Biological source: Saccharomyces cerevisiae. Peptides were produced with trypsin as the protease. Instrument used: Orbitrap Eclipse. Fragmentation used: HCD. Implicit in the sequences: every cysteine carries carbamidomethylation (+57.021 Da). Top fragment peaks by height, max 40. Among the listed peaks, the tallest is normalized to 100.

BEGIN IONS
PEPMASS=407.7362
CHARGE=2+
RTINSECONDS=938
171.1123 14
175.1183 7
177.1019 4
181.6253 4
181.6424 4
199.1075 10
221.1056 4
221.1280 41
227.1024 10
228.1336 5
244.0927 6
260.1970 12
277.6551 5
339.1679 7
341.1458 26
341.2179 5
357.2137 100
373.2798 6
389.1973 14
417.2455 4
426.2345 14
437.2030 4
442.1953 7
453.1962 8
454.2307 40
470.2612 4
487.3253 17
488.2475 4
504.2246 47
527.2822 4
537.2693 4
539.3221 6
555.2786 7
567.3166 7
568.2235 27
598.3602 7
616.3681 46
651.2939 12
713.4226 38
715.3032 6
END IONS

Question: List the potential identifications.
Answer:
1. TPENLIK (99%)

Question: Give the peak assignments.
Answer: a2+ at 171.1123, b2+ at 199.1075, internal PE at 227.1024, internal NL at 228.1336, internal EN at 244.0927, y2+ at 260.1970, internal PEN at 341.1458, internal NLI at 341.2179, y6++ at 357.2137, y3+ at 373.2798, b4+ at 442.1953, internal PENL at 454.2307, internal ENLI at 470.2612, y4+ at 487.3253, a5+ at 527.2822, b5-H2O+ at 537.2693, b5+ at 555.2786, internal PENLI at 567.3166, y5-H2O+ at 598.3602, y5+ at 616.3681, y6+ at 713.4226